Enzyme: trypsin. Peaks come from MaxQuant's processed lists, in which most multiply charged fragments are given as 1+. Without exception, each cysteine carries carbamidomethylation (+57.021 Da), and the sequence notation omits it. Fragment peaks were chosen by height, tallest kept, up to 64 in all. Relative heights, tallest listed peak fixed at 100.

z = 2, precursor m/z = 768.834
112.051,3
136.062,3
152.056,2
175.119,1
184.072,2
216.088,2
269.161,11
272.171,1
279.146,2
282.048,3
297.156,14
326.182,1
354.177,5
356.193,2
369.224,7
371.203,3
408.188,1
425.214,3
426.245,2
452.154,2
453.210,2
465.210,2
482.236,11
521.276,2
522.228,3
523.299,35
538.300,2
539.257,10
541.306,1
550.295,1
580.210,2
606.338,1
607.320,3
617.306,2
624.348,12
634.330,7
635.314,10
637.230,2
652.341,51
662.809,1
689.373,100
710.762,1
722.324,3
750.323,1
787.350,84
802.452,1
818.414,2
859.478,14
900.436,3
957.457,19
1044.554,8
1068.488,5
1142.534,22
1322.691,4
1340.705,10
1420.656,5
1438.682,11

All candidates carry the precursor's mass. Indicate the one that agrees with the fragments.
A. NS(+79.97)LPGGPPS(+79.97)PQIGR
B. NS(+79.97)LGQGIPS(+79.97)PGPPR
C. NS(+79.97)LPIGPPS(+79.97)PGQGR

The answer is B.

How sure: 99%
Annotated peaks:
- y1, 175.119
- y2, 272.171
- y3, 369.224
- y4, 426.245
- y5, 523.299
- y7, 787.350
- y8, 900.436
- y9, 957.457
- y11, 1142.534
- b2, 282.048
- b4, 452.154
- b5, 580.210
- b6, 637.230
- b7, 750.323
- y7-H3PO4, 689.373
- y8-H3PO4, 802.452
- y9-H3PO4, 859.478
- y10-NH3, 1068.488
- y11-H3PO4, 1044.554
- b2-H3PO4, 184.072
- b3-H3PO4, 297.156
- b4-H3PO4, 354.177
- b5-H3PO4, 482.236
- b6-H3PO4, 539.257
- b7-H3PO4, 652.341
- a7, 722.324
- int(LGQG), 356.193